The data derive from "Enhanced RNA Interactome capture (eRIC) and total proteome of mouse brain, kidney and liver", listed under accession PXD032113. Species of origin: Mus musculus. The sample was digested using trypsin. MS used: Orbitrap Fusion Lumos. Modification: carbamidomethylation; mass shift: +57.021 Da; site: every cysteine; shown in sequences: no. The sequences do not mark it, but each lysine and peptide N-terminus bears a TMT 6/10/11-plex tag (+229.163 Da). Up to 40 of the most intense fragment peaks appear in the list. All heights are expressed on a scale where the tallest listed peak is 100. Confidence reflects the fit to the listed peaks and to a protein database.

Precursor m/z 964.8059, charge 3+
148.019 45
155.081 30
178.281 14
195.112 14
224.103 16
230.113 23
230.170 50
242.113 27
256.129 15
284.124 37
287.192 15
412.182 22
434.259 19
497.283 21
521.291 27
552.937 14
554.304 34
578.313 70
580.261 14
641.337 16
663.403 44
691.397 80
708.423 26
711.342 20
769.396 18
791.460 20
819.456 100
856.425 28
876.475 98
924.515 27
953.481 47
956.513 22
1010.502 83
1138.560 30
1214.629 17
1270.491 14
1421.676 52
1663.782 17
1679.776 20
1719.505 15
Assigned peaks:
497.283  y5
554.304  y6
641.337  y7
769.396  y9
856.425  y10
953.481  y11
1010.502  y12
1138.560  y13
1421.676  y16
711.342  y16²⁺
287.192  b1
434.259  b2
521.291  b3
578.313  b4
691.397  b5
819.456  b6
876.475  b7
1214.629  b11
663.403  a5
791.460  a6
155.081  internal GP
195.112  internal PP
224.103  internal PGS-H2O
242.113  internal PGS
284.124  internal PGE
412.182  internal PGEQ
230.170  intact tag
Ranked matches:
1. GFSGLQGPPGSP(ox)GSPGEQGPSGASGPAGPR 65%
2. GFSGLQGPP(ox)GSPGSPGEQGPSGASGPAGPR 5%
3. none of these 30%
Same sequence; the site is what is uncertain.
Neutral mass: 2891.396 Da